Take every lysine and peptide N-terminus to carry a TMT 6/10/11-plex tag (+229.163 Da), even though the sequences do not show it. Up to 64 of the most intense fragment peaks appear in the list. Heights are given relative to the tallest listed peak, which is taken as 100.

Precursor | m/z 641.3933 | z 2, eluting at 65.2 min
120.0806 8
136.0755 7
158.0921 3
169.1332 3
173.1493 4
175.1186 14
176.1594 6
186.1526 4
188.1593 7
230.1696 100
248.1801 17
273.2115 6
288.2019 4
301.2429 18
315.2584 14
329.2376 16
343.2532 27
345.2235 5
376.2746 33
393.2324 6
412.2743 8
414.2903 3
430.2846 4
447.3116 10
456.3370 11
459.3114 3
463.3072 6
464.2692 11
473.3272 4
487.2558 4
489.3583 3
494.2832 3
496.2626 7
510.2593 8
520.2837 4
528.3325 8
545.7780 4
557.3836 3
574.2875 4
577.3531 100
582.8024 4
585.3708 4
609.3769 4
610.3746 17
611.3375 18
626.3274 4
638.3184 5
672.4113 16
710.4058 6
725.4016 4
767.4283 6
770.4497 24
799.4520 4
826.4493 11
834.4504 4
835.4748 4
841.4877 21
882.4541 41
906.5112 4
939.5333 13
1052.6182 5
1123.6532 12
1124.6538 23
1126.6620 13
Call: LITDYAK
Probability: 0.99
Chemical formula: C54[13C]8H102N10[15N]2O16; Calculated monoisotopic mass: 1280.7746 Da; Mass error: -2.0 ppm; Explained intensity: 36%; Backbone bonds with an ion: 6 of 6; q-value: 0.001; From protein: DNA-directed RNA polymerase I subunit RPA1 (RpI1, P91875); Position in protein: 1144-1150; Taxon: Drosophila melanogaster; Order taken from the database: none
Matched peaks:
230.1696 → tag ion
376.2746 → y_1
343.2532 → b_1
610.3746 → y_3
672.4113 → b_4
315.2584 → a_1
939.5333 → y_6
826.4493 → y_5
456.3370 → b_2
447.3116 → y_2
136.0755 → immonium Y
430.2846 → y_2-NH3
725.4016 → y_4
835.4748 → b_5
906.5112 → b_6
557.3836 → b_3

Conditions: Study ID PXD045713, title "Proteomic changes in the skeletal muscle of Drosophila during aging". The sample material stems from Drosophila melanogaster. The proteins were cleaved with trypsin. Instrument used: Orbitrap Fusion. Fragmentation used: HCD.